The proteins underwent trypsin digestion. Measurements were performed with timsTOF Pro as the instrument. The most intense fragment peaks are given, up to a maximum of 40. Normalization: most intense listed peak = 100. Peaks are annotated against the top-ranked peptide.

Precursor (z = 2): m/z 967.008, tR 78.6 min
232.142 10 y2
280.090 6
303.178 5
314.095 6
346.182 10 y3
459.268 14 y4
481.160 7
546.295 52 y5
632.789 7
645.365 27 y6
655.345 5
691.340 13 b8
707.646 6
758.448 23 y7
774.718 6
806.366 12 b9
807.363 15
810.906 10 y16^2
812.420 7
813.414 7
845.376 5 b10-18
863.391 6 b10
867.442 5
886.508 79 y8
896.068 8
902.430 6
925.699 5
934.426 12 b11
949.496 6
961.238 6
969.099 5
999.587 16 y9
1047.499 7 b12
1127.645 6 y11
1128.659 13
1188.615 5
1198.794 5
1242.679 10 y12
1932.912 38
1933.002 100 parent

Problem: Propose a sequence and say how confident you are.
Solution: AAAVSSGFDGAIQLVSLNGR - 99%

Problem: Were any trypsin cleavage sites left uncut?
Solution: Missed cleavages: none.

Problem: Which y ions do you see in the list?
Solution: y2, y3, y4, y5, y6, y7, y8, y9, y11, y12 and y16.

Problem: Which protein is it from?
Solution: Agrin (AGRN, A0A3Q1LTY7), residues 1800 to 1819.